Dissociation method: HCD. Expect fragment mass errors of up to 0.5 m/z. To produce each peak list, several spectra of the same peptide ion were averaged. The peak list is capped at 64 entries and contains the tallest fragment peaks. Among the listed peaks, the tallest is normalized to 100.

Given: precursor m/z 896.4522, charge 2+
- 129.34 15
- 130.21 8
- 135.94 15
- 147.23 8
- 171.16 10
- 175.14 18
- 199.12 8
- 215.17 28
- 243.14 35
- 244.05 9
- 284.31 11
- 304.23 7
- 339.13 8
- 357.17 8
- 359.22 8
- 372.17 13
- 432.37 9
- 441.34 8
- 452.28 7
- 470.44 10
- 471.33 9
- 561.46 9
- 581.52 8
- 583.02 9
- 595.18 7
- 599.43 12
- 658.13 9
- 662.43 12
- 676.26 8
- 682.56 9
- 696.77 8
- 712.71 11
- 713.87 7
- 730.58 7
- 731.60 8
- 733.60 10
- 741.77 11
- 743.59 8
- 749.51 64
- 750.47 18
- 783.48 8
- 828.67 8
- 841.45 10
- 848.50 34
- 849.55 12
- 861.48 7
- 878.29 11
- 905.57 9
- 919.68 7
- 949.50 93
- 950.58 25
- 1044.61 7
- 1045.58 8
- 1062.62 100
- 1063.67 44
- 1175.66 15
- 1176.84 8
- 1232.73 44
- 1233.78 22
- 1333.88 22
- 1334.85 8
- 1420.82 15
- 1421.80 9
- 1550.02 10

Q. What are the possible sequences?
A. LEESTGILTVSTEQER
Match probability: 0.99

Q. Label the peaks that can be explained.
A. 175.14 is y1, 304.23 is y2, 432.37 is y3, 561.46 is y4, 662.43 is y5, 749.51 is y6, 848.50 is y7, 949.50 is y8, 1062.62 is y9, 1175.66 is y10, 1232.73 is y11, 1333.88 is y12, 1420.82 is y13, 243.14 is b2, 372.17 is b3, 730.58 is b7, 1044.61 is y9-H2O, 1045.58 is y9-NH3, 441.34 is b4-H2O, 599.43 is b6-H2O, 215.17 is a2, 750.47 is y6 iso1, 849.55 is y7 iso1, 950.58 is y8 iso1, 1063.67 is y9 iso1, 1176.84 is y10 iso1, 1233.78 is y11 iso1, 1334.85 is y12 iso1, 1421.80 is y13 iso1

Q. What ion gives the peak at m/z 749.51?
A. m/z 749.51 represents y6, namely the last 6 residues (STEQER), charge 1+.